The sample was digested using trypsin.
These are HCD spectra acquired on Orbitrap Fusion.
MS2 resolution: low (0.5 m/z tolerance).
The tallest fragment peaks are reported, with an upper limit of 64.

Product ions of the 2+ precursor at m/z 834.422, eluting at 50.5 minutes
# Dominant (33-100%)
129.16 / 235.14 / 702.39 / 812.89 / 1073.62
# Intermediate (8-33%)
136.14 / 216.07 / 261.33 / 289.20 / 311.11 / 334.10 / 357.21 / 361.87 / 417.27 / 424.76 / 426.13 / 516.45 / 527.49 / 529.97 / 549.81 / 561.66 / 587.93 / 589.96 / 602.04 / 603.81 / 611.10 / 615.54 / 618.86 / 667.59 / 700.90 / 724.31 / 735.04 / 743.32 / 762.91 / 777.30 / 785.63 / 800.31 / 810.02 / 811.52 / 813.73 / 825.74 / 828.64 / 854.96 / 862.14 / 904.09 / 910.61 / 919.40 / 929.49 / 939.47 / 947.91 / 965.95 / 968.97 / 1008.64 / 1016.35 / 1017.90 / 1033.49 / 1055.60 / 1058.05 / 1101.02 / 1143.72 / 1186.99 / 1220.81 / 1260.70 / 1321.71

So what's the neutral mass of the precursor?
1666.829 Da, the result of (m/z minus 1.00728) times 2.

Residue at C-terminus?
Arginine, i.e. R.

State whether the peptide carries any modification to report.
None to report.

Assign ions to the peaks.
y2 at 289.20, y3 at 417.27, y4 at 516.45, y5 at 615.54, y6 at 702.39, y8 at 929.49, y10 at 1073.62, y11 at 1220.81, y11 2+ at 611.10, y12 at 1321.71, y10-H2O at 1055.60, parent-H2O 2+ at 825.74

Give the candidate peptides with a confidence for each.
TASSTFGSNLSVVQNR 99%